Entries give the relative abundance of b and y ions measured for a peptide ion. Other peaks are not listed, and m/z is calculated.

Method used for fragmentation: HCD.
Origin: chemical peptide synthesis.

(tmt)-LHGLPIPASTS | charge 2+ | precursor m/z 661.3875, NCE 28
207.098 40 <y2+>;
294.130 50 <y3+>;
343.254 30 <b1+>;
374.239 70 <b5++>;
430.781 290 <b6++>;
462.219 900 <y5+>;
479.308 90 <b7++>;
480.313 70 <b2+>;
514.826 190 <b8++>;
537.335 60 <b3+>;
558.342 70 <b9++>;
608.866 20 <b10++>;
650.419 480 <b4+>;
672.356 80 <y7+>;
747.471 60 <b5+>;
860.556 1000 <b6+>;
1028.645 50 <b8+>;
1115.677 10 <b9+>

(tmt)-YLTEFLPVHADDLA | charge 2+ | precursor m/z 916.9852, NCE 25
506.318 60 <b2+>;
641.289 300 <y6+>;
665.374 450 <b9++>;
700.892 370 <b10++>;
736.408 90 <b4+>;
758.406 340 <b11++>;
815.919 1000 <b12++>;
837.410 290 <y8+>;
872.461 930 <b13++>;
883.476 150 <b5+>;
996.560 510 <b6+>;
1192.682 280 <b8+>

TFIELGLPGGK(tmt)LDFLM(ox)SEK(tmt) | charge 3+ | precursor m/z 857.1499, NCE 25
249.123 60 <b2+>;
362.207 30 <b3+>;
376.276 20 <y1+>;
491.250 60 <b4+>;
592.350 20 <y3+>;
604.334 30 <b5+>;
661.356 100 <b6+>;
739.386 20 <y4+>;
774.440 120 <b7+>;
821.468 30 <y10++>;
849.979 20 <y11++>;
898.505 1000 <y12++>;
955.047 70 <y13++>;
983.558 330 <y14++>;
999.538 10 <y6+>;
1040.100 90 <y15++>;
1104.621 80 <y16++>;
1161.163 20 <y17++>

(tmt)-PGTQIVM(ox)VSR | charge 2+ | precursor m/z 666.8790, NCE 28
175.119 1000 <y1+>;
262.151 120 <y2+>;
361.219 120 <y3+>;
384.244 160 <b2+>;
485.292 150 <b3+>;
607.323 130 <y5+>;
613.351 730 <b4+>;
720.407 110 <y6+>;
726.435 500 <b5+>;
825.503 500 <b6+>;
848.466 90 <y7+>;
949.514 80 <y8+>;
972.539 170 <b7+>;
1006.535 110 <y9+>;
1071.607 90 <b8+>;
1158.639 210 <b9+>

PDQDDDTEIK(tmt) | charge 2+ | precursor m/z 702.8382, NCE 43
213.087 430 <b2+>;
341.146 140 <b3+>;
376.276 1000 <y1+>;
456.173 140 <b4+>;
489.360 590 <y2+>;
571.199 60 <b5+>;
618.402 300 <y3+>;
686.226 30 <b6+>;
719.450 330 <y4+>;
834.477 170 <y5+>;
949.504 100 <y6+>;
1064.531 110 <y7+>;
1307.616 30 <y9+>

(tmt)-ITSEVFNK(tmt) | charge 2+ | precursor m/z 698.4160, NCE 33
343.254 1000 <b1+>;
376.276 560 <y1+>;
444.302 300 <b2+>;
490.319 340 <y2+>;
531.334 160 <b3+>;
637.387 570 <y3+>;
660.377 540 <b4+>;
736.456 350 <y4+>;
759.445 440 <b5+>;
865.498 170 <y5+>;
906.513 220 <b6+>;
952.530 290 <y6+>;
1020.556 180 <b7+>;
1053.578 840 <y7+>

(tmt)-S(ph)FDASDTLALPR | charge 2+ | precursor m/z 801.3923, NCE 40
175.119 410 <y1+>;
272.172 640 <y2+>;
385.256 140 <y3+>;
397.169 160 <b1+>;
456.293 120 <y4+>;
569.377 120 <y5+>;
659.264 120 <b3+>;
670.425 1000 <y6+>;
730.301 60 <b4+>;
785.452 120 <y7+>;
872.484 100 <y8+>;
932.360 80 <b6+>;
943.521 630 <y9+>;
1058.548 80 <y10+>;
1205.616 130 <y11+>

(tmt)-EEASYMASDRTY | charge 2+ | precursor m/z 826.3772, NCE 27
182.081 40 <y1+>;
283.129 130 <y2+>;
359.213 350 <b1+>;
439.230 1000 <y3+>;
488.255 450 <b2+>;
554.257 50 <y4+>;
559.292 250 <b3+>;
641.289 100 <y5+>;
646.325 250 <b4+>;
685.316 980 <b10++>;
712.326 130 <y6+>;
735.840 390 <b11++>;
809.388 460 <b5+>;
843.367 150 <y7+>;
940.428 370 <b6+>;
1006.430 130 <y8+>;
1011.465 340 <b7+>;
1093.462 190 <y9+>;
1098.497 90 <b8+>;
1164.499 310 <y10+>;
1213.524 610 <b9+>;
1293.542 300 <y11+>

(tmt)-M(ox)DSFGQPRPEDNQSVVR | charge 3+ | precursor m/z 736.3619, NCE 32
175.119 600 <y1+>;
648.836 200 <y11++>;
702.389 800 <y6+>;
753.348 400 <b11++>;
814.911 200 <y14++>;
858.427 1000 <y15++>;
915.940 400 <y16++>;
1043.512 800 <y9+>

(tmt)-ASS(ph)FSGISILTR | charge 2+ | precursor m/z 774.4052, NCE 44
175.119 1000 <y1+>;
276.167 200 <y2+>;
301.207 660 <b1+>;
388.239 280 <b2+>;
389.251 200 <y3+>;
502.335 110 <y4+>;
589.367 120 <y5+>;
702.451 30 <y6+>;
759.472 100 <y7+>;
846.360 30 <b6+>;
993.573 120 <y9+>

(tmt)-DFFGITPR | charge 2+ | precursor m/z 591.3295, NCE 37
175.119 753 <y1+>;
272.172 455 <y2+>;
345.197 792 <b1+>;
373.219 104 <y3+>;
486.303 26 <y4+>;
492.266 351 <b2+>;
543.325 247 <y5+>;
639.334 299 <b3+>;
690.393 208 <y6+>;
696.355 1000 <b4+>;
809.440 740 <b5+>;
837.462 649 <y7+>;
910.487 377 <b6+>